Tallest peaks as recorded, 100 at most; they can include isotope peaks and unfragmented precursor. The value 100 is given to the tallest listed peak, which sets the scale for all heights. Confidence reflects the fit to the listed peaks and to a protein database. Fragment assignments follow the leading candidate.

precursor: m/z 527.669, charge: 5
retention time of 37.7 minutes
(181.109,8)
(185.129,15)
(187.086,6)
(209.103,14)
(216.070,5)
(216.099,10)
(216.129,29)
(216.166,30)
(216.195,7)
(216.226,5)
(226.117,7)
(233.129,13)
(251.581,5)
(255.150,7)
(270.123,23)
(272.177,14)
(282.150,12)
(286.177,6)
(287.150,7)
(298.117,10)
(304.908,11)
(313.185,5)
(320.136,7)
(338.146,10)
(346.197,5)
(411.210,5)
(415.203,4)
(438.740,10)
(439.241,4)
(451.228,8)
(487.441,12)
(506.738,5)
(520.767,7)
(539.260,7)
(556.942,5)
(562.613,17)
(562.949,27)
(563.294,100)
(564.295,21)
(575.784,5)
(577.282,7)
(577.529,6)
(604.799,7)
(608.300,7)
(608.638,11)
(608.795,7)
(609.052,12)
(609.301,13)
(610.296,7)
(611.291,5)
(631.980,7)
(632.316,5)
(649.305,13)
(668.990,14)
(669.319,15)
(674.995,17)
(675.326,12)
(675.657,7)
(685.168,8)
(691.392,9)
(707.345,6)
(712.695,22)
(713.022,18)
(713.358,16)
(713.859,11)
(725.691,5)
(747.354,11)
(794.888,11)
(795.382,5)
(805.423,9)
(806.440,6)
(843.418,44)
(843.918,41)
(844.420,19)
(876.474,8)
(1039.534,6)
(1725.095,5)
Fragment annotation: 563.29 is y4, 282.15 is y4^2, 691.39 is y5, 346.20 is y5^2, 805.42 is y6, 876.47 is y7, 438.74 is y7^2, 1039.53 is y8, 649.31 is y10^2, 794.89 is y12^2, 843.42 is y13^2, 562.61 is y13^3, 608.30 is y14^3, 631.98 is y15^3, 675.00 is y16^3, 712.70 is y17^3, 185.13 is b2, 313.19 is b3, 575.78 is y9-H2O^2, 181.11 is int AH-CO, 209.10 is int AH, 226.12 is int PQ, 320.14 is int EAH-H2O, 338.15 is int EAH, 451.23 is int IEAH, 439.24 is y7^2 13C, 562.95 is y13^3 13C, 564.30 is y4 13C, 608.64 is y14^3 13C, 632.32 is y15^3 13C, 675.33 is y16^3 13C, 675.66 is y16^3 13C2, 843.92 is y13^2 13C, 844.42 is y13^2 13C2
Candidates:
* ALQWIEAHPYKEEYANKPQRY - 99%
Monoisotopic mass: 2633.3027 Da
Matched intensity: 56%
Neutral mass: 2633.309 Da
Residues the ladder does not order: A1-L2, Y10-K11, P18-Y21

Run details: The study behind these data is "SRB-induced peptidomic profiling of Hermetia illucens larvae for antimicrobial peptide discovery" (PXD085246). Species: Hermetia illucens. Conditions of this sample: material: whole larvae; time: fifth-instar larvae, 24 h after challenge; treatment: untreated control; extract: 8 M urea lysate, ultrafiltration filtrate (peptides). The analysis was done without digesting the sample with a protease. Precursors were fragmented using HCD; instrument: Q Exactive HF-X.